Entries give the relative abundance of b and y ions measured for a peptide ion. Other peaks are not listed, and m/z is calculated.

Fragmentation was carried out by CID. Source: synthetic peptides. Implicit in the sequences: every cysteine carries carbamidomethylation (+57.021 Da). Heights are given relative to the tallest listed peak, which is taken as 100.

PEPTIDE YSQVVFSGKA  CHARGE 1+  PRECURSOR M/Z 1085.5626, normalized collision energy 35
362.203, 23 = y4+
379.161, 11 = b3+
478.230, 24 = b4+
509.272, 97 = y5+
577.298, 59 = b5+
608.340, 71 = y6+
707.409, 36 = y7+
724.366, 45 = b6+
811.398, 32 = b7+
835.467, 12 = y8+
868.420, 34 = b8+
922.499, 9 = y9+
996.515, 100 = b9+

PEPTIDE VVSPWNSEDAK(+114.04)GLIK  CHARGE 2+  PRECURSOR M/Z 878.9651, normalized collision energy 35
260.197, 1 = y2+
286.176, 1 = b3+
373.281, 1 = y3+
430.302, 7 = y4+
569.308, 2 = b5+
672.440, 4 = y5+
683.351, 2 = b6+
687.854, 6 = y11++
736.381, 100 = y12++
743.477, 9 = y6+
749.370, 2 = b13++
779.897, 81 = y13++
805.912, 2 = b14++
829.431, 2 = y14++
858.504, 6 = y7+
987.547, 5 = y8+
1014.453, 3 = b9+
1074.579, 12 = y9+
1085.490, 1 = b10+
1188.622, 11 = y10+
1327.628, 4 = b11+
1374.701, 2 = y11+
1471.754, 5 = y12+
1497.733, 3 = b13+
1558.786, 2 = y13+
1610.817, 3 = b14+

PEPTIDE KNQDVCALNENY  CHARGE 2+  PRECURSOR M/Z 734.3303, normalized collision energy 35
243.145, 2 = b2+
296.124, 14 = y2+
371.204, 2 = b3+
425.167, 7 = y3+
465.229, 2 = b8++
486.231, 9 = b4+
522.251, 18 = b9++
539.210, 44 = y4+
585.299, 88 = b5+
586.772, 26 = b10++
643.793, 52 = b11++
652.294, 28 = y5+
723.331, 19 = y6+
745.330, 26 = b6+
816.367, 31 = b7+
883.361, 81 = y7+
929.451, 100 = b8+
982.430, 8 = y8+
1043.494, 29 = b9+
1097.457, 4 = y9+
1172.536, 32 = b10+
1225.515, 3 = y10+

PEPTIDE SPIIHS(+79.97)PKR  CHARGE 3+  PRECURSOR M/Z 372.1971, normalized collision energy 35
175.119, 11 = y1+
185.092, 8 = b2+
200.637, 12 = y3++
284.136, 8 = y4++
298.176, 8 = b3+
303.214, 3 = y2+
352.666, 18 = y5++
358.162, 8 = b6++
400.267, 6 = y3+
409.208, 19 = y6++
411.260, 3 = b4+
465.750, 100 = y7++
470.736, 10 = b8++
514.276, 15 = y8++
548.319, 2 = b5+

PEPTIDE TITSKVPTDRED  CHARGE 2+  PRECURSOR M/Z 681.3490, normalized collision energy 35
215.139, 3 = b2+
316.187, 2 = b3+
403.219, 4 = b4+
416.196, 8 = y7++
419.188, 9 = y3+
480.243, 4 = y8++
523.759, 5 = y9++
531.314, 12 = b5+
534.215, 2 = y4+
550.309, 4 = b10++
574.283, 28 = y10++
614.830, 18 = b11++
630.382, 40 = b6+
635.263, 6 = y5+
727.435, 2 = b7+
732.316, 100 = y6+
828.483, 1 = b8+
831.384, 40 = y7+
943.509, 5 = b9+
959.479, 5 = y8+
1046.511, 5 = y9+
1099.611, 1 = b10+
1147.559, 8 = y10+

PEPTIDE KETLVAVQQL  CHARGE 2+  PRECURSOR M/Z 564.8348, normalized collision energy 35
258.145, 10 = b2+
260.160, 20 = y2+
359.193, 3 = b3+
371.229, 32 = b7++
388.219, 60 = y3+
435.258, 4 = b8++
472.277, 13 = b4+
487.287, 21 = y4+
499.287, 32 = b9++
558.325, 21 = y5+
571.345, 32 = b5+
642.382, 31 = b6+
657.393, 11 = y6+
741.451, 100 = b7+
770.477, 2 = y7+
869.509, 29 = b8+
871.525, 2 = y8+
997.568, 3 = b9+

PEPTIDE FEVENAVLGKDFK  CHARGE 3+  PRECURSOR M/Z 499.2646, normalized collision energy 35
277.118, 24 = b2+
294.181, 24 = y2+
354.208, 2 = y6++
376.187, 3 = b3+
403.742, 2 = y7++
409.208, 2 = y3+
537.303, 1 = y4+
544.293, 1 = b10++
560.803, 19 = y10++
594.325, 6 = y5+
601.806, 26 = b11++
610.338, 100 = y11++
619.272, 5 = b5+
675.340, 22 = b12++
690.309, 4 = b6+
707.409, 6 = y6+
789.378, 8 = b7+